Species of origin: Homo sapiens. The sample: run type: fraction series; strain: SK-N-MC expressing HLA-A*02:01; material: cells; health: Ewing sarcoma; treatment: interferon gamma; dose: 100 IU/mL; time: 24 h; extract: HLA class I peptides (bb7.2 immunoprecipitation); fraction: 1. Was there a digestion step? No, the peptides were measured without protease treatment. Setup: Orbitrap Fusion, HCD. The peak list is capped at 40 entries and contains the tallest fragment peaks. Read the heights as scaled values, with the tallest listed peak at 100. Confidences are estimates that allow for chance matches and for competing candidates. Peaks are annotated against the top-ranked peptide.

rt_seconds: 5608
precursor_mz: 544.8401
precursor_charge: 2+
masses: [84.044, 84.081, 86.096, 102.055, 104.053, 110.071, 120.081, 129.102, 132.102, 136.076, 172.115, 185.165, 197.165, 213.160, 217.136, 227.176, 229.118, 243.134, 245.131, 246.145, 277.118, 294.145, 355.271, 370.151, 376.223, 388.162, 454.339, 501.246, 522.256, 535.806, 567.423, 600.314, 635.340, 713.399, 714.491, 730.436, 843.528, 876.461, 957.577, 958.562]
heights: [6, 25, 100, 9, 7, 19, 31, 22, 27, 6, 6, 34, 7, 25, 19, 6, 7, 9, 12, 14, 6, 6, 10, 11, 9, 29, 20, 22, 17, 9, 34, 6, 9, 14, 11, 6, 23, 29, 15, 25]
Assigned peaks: y1 at 132.102, y2 at 246.145, y4 at 522.256, y5 at 635.340, b3 at 355.271, b4 at 454.339, b5 at 567.423, b6 at 714.491, b7 at 843.528, b8 at 957.577, y2-NH3 at 229.118, internal LL at 227.176, internal FE at 277.118, Imm-E-H2O at 84.044, Imm-K-NH3 at 84.081, Imm-L/I at 86.096, Imm-E at 102.055, Imm-F at 120.081
Top hit: KLLVIFENI (99%)
Elemental formula: C53H89N11O13; Precursor mass error: +1.4 ppm; Explained intensity: 53%; Bond coverage: 6 of 8; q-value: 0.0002; Species: Homo sapiens; Order taken from the database: K1-L3
Looks chimeric with: VLSYHIPFL [z=2] - b2 at 213.160, y3 at 376.223, b5 at 600.314, b6 at 713.399, y7 at 876.461